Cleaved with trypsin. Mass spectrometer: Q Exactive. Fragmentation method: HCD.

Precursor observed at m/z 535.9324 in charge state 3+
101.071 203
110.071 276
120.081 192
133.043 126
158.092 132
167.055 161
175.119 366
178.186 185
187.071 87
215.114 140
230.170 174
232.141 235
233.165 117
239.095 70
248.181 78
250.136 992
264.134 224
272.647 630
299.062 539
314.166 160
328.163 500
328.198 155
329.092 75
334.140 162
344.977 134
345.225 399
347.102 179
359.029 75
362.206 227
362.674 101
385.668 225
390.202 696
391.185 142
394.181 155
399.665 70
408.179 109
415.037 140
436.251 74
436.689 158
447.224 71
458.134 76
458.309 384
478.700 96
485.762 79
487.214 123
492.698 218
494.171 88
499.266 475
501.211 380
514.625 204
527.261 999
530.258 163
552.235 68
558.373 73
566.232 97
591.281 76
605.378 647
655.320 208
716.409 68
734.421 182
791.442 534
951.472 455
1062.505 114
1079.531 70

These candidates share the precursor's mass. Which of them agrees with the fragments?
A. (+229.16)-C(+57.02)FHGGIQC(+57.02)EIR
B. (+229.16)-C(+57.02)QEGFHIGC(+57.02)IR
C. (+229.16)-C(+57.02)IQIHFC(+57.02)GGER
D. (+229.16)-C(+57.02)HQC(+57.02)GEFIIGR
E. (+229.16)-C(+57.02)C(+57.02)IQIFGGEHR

(+229.16)-C(+57.02)HQC(+57.02)GEFIIGR, candidate D. Matches (b and y ions) = 2 for A, 2 for B, 2 for C, 17 for D and 2 for E.

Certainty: near certain, 99%
Annotated peaks:
imm. Q 101.071
imm. H 110.071
imm. F 120.081
imm. C(cam) 133.043
y1-NH3 158.092
y1 175.119
int(GE) 187.071
y2-NH3 215.114
whole tag 230.170
y2 232.141
b2++ 264.134
b3++ 328.163
y3-NH3 328.198
int(C(+57.02)GE-H2O) 329.092
int(GEF) 334.140
y3 345.225
int(C(+57.02)GE) 347.102
a1 362.206
b1 390.202
b4-NH3++ 399.665
b4++ 408.179
b5++ 436.689
int(GEFI) 447.224
y4 458.309
b6-NH3++ 492.698
int(C(+57.02)GEF) 494.171
a2 499.266
b6++ 501.211
b2 527.261
precursor-NH3+++ 530.258
b7-NH3++ 566.232
y5 605.378
b3 655.320
y6-H2O 716.409
y6 734.421
y7 791.442
y8 951.472
y9-NH3 1062.505
y9 1079.531